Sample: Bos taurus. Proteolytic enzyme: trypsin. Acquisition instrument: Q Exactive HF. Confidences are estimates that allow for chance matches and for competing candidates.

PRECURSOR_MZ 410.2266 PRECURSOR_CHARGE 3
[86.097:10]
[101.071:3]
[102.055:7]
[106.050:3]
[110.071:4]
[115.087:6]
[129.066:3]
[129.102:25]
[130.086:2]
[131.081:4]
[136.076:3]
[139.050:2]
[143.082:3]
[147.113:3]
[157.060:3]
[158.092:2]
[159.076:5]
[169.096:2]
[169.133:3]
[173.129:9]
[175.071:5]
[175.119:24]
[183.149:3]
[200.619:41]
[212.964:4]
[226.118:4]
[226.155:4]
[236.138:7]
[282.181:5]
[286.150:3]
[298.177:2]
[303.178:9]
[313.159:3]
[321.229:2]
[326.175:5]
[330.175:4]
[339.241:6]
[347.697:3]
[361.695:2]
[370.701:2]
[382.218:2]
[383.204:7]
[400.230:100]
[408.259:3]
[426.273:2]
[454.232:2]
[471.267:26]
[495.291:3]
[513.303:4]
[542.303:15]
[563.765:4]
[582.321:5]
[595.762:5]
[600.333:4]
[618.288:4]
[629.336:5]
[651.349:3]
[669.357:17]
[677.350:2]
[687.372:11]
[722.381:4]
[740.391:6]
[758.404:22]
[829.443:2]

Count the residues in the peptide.
It has 12 residues.

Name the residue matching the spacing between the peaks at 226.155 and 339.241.
The residue mass of leucine or isoleucine (L/I) is 113.084, which matches the gap of 113.086.

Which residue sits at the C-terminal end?
It is arginine (R).

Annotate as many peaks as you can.
y1 +R at 175.119; y2 +Q at 303.178; y3 +P at 400.230; y3^2 at 200.619; y4 +A at 471.267; y4^2 at 236.138; y5 +A at 542.303; y6 +S at 629.336; b2 +KP at 226.155; b3 +L at 339.241; b4 +S at 426.273; b5 +S at 513.303; b6 +S at 600.333; b7 +S at 687.372; b8 +A at 758.404; b9 +A at 829.443; y1-NH3 at 158.092; y2-NH3 at 286.150; y3-H2O at 382.218; y3-NH3 at 383.204; b3-H2O at 321.229; b4-H2O at 408.259; b5-H2O at 495.291; b6-H2O at 582.321; b7-H2O at 669.357; b8-H2O at 740.391; b8-H2O^2 at 370.701; int. AA-CO at 115.087; int. SA-CO at 131.081; int. AA at 143.082; int. SS-H2O at 157.060; int. SA at 159.076; int. AP at 169.096; int. SS at 175.071; int. PQ at 226.118; int. PLS at 298.177; imm(L/I) at 86.097; imm(Q) at 101.071

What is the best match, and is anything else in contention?
KPLSSSSAAPQR
ID confidence: 99%

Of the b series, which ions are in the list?
b2, b3, b4, b5, b6, b7, b8 and b9.

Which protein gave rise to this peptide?
Microtubule-associated protein RP/EB family member 1 (MAPRE1, Q3ZBD9), residues 151 to 162.

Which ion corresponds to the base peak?
The ion observed at m/z 400.230 is y3. It represents the last 3 residues (PQR), charge 1+.

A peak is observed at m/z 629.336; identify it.
m/z 629.336 = y6; the last 6 residues (SAAPQR), charge 1+.